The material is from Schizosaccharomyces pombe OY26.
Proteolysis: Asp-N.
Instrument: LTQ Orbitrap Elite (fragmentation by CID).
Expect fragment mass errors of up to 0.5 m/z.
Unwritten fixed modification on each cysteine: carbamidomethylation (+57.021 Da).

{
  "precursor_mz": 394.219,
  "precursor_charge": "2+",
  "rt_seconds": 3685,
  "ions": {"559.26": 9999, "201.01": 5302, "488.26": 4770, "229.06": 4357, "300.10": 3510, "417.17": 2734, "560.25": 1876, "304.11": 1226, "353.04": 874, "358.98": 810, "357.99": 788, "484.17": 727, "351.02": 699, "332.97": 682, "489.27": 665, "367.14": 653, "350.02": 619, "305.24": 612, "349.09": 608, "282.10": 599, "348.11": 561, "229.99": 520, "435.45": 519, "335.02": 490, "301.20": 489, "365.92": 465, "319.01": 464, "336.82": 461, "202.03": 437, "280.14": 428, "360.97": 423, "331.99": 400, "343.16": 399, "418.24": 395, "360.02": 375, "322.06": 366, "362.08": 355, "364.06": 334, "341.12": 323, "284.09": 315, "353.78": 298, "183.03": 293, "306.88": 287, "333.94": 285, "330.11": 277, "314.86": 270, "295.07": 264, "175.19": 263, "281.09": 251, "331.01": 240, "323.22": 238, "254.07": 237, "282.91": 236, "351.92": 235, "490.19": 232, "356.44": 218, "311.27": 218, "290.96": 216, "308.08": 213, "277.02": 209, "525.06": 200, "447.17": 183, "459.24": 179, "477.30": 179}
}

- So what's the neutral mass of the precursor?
  786.423 Da, found by subtracting 1.00728 from the m/z and multiplying the difference by 2.

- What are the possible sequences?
  DLAALER - very likely, 95%

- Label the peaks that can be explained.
  559.26 → y5
201.01 → a2
488.26 → y4
229.06 → b2
300.10 → b3
417.17 → y3
560.25 → y5 13C
304.11 → y2
353.04 → b4-H2O
484.17 → b5
489.27 → y4 13C
282.10 → b3-H2O
418.24 → y3 13C

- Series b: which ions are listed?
  b2, b3 and b5.

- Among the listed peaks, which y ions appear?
  y2, y3, y4 and y5.